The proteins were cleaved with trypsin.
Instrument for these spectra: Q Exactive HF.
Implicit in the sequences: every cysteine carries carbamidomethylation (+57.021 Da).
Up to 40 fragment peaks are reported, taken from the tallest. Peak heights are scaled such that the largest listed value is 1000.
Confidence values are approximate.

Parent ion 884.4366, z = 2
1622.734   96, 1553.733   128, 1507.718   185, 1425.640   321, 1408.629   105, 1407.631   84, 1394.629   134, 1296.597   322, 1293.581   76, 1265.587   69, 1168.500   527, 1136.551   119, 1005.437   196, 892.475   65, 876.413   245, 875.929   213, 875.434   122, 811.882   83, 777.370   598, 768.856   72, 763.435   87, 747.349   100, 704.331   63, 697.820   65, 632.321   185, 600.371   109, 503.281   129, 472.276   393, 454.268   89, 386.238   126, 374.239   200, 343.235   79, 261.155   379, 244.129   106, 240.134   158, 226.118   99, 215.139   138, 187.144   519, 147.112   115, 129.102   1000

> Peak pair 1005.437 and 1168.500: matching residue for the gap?
The gap equals 163.063 and corresponds to tyrosine (Y), which has a residue mass of 163.063.

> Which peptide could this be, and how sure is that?
1) TIKEKYEEDEELNK [0.99]

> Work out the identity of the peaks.
147.112 y1; 261.155 y2; 374.239 y3; 503.281 y4; 632.321 y5; 747.349 y6; 1005.437 y8; 1168.500 y9; 1296.597 y10; 1425.640 y11; 1553.733 y12; 777.370 y12 2+; 215.139 b2; 343.235 b3; 472.276 b4; 600.371 b5; 763.435 b6; 892.475 b7; 1136.551 b9; 1265.587 b10; 1394.629 b11; 697.820 b11 2+; 1507.718 b12; 129.102 y1-H2O; 244.129 y2-NH3; 1407.631 y11-H2O; 768.856 y12-NH3 2+; 454.268 b4-H2O; 187.144 a2; 875.434 precursor-H2O 2+; 875.929 precursor-NH3 2+; 386.238 int(KEK); 1408.629 y11-H2O iso1

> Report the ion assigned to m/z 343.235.
m/z 343.235: b3, the first 3 residues (TIK), charge 1+.

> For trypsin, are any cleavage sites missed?
Yes; the enzyme missed 2, after K3 and K5.